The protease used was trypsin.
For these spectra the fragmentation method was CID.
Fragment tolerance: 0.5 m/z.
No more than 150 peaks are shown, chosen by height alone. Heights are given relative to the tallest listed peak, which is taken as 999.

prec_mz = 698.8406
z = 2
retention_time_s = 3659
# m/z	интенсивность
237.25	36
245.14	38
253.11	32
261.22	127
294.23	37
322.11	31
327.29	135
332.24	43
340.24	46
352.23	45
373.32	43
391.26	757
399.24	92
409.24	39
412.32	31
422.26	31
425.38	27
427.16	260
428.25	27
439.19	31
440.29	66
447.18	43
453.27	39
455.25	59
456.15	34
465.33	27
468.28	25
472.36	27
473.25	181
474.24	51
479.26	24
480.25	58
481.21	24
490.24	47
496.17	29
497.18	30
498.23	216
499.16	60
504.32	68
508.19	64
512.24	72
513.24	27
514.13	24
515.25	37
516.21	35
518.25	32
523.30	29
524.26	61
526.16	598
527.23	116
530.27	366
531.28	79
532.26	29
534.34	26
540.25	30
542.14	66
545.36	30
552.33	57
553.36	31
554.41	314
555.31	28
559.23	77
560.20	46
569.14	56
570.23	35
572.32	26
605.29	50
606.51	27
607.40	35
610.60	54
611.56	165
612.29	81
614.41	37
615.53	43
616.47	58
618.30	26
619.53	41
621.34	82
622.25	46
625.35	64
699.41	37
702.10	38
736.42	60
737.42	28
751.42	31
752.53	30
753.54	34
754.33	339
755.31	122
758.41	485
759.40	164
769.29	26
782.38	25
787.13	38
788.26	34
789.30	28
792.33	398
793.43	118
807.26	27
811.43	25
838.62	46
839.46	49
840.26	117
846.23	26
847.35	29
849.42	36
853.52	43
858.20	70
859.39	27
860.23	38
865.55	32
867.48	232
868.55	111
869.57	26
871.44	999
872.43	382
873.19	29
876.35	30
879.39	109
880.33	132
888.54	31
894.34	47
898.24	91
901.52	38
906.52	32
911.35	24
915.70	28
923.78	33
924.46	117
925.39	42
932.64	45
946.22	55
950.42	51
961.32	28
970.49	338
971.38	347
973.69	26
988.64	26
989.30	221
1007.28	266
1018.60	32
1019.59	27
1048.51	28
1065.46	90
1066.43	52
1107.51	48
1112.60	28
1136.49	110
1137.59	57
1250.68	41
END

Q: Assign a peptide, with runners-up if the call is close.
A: SSDHVIDLGPDGGK (0.99)

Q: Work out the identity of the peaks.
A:
871.44 → y9
526.16 → b5
758.41 → y8
872.43 → y9+i
530.27 → y6
754.33 → b7
970.49 → y10
554.41 → y11(2+)
427.16 → b4
867.48 → b8
498.23 → a5
473.25 → y5
759.40 → y8+i
261.22 → y3
755.31 → b7+i
924.46 → b9
527.23 → b5+i
868.55 → b8+i
1136.49 → b11
399.24 → a4
621.34 → b6-18
612.29 → y12(2+)
531.28 → y6+i
512.24 → y6-18
625.35 → y7-18
508.19 → b5-18
455.25 → y5-18
1137.59 → b11+i
474.24 → y5+i
925.39 → b9+i
409.24 → b4-18
849.42 → b8-18
428.25 → b4+i

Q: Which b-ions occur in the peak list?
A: b4, b5, b7, b8, b9 and b11.

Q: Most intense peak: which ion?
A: m/z 871.44 represents y9, namely the last 9 residues (IDLGPDGGK), charge 1+.

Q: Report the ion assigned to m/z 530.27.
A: At m/z 530.27: y6, corresponding to the last 6 residues (GPDGGK), charge 1+.